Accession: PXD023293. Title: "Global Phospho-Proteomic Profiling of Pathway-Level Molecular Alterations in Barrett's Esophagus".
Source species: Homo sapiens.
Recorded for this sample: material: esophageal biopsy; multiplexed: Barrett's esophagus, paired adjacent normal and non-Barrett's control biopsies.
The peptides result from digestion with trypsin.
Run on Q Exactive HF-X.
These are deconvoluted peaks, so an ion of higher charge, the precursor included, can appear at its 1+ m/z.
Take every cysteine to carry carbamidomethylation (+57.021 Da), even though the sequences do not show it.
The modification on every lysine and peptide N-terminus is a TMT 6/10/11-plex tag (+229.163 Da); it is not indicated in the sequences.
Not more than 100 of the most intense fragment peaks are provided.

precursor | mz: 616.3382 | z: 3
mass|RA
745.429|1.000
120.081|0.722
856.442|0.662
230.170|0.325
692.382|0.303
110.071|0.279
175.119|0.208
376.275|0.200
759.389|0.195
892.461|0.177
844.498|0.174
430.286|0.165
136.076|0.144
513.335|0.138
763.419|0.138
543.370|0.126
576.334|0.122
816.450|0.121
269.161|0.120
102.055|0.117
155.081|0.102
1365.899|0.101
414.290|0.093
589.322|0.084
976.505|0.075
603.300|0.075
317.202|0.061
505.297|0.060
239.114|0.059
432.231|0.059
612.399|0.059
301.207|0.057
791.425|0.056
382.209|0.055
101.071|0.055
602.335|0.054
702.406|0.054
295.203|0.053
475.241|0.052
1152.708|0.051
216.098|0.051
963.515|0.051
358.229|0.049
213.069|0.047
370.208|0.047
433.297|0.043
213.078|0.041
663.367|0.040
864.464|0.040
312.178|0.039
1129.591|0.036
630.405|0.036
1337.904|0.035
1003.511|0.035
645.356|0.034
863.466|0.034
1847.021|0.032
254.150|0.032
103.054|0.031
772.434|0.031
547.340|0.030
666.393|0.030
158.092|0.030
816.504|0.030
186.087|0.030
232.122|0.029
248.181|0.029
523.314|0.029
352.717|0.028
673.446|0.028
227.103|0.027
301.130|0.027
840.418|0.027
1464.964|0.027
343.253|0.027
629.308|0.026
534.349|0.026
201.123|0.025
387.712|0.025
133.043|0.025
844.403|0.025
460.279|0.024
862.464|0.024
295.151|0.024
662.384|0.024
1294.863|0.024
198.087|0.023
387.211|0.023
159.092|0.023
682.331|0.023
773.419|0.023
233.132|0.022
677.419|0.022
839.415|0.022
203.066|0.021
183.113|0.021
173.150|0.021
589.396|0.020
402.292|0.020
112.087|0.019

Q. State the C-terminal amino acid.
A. R, arginine.

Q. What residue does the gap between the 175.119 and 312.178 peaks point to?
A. The two peaks differ by 137.059; this matches histidine (H), residue mass 137.059.

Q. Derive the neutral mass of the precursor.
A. With 1.00728 as the proton mass, (m/z − 1.00728) × 3 = 1845.993 Da.

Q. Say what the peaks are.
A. {"175.119": "y1", "312.178": "y2", "475.241": "y3", "603.300": "y4", "759.389": "y6", "856.442": "y7", "1003.511": "y8", "317.202": "b1", "430.286": "b2", "543.370": "b3", "630.405": "b4", "745.429": "b5", "844.498": "b6", "158.092": "y1-NH3", "295.151": "y2-NH3", "839.415": "y7-NH3", "402.292": "a2", "816.504": "a6", "155.081": "internal PG", "183.113": "internal LS-H2O", "201.123": "internal LS", "203.066": "internal SD", "254.150": "internal PGV", "301.130": "internal YH", "382.209": "internal PGVQ", "682.331": "internal PGVQYH", "101.071": "imm(Q)", "110.071": "imm(H)", "112.087": "imm(R-NH3)", "120.081": "imm(F)", "136.076": "imm(Y)", "230.170": "whole tag"}

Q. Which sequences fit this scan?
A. SLLSDVFPGVQYHR
Reliability: 99%
Could also be: none

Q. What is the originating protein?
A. Cytoplasmic dynein 1 heavy chain 1 (DYNC1H1, Q14204), residues 2159 to 2172.

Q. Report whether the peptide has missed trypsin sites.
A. None.

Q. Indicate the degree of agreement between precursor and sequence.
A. Theoretical m/z = 616.3386, thus error = -0.7 ppm.

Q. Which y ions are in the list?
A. y1, y2, y3, y4, y6, y7 and y8.